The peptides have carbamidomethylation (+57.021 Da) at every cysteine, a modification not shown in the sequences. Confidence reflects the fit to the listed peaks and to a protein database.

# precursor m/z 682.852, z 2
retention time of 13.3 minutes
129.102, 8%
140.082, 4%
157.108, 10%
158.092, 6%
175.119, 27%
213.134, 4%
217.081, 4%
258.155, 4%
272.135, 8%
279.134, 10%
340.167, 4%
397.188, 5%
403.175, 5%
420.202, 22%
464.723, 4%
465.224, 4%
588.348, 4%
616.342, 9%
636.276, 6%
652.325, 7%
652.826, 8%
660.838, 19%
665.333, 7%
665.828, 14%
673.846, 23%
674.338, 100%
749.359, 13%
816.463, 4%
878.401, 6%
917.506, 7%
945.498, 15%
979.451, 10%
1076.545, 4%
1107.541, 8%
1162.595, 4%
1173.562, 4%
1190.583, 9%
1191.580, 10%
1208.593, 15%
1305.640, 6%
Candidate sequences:
  RTKTEISEMNR (99%)
Modifications: none | Calculated mass: 1363.6878 Da | Matched intensity: 76% | Bonds covered: 10 of 10 | Source protein: Keratin, type II cytoskeletal 8 (KRT8, P05787) | Protein's organism: Homo sapiens | Observed mass: 1363.689 Da | Order not shown by the fragments: none
Explained peaks: y1-H2O+ 157.11, y1-NH3+ 158.09, y1+ 175.12, internal SE 217.08, b2+ 258.16, y2-NH3+ 272.14, y3-NH3+ 403.18, y3+ 420.20, a5+ 588.35, b5+ 616.34, y5+ 636.28, prec-H2O++ 673.85, prec-NH3++ 674.34, y6+ 749.36, b7+ 816.46, y7+ 878.40, a8+ 917.51, b8+ 945.50, y8+ 979.45, b9+ 1076.55, y9+ 1107.54, a10+ 1162.60, b10-NH3+ 1173.56, b10+ 1190.58, b10+ 13C 1191.58, y10+ 1208.59

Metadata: Sample source (organism): Homo sapiens. Recorded for this sample: clinical group: histologically normal; time: fetal; material: ovary; extract: basic reversed-phase peptide fractionation; method: basic reversed-phase fractionation, LTQ Orbitrap Elite; fraction: 11. The digestion used trypsin. MS/MS fragmentation: HCD.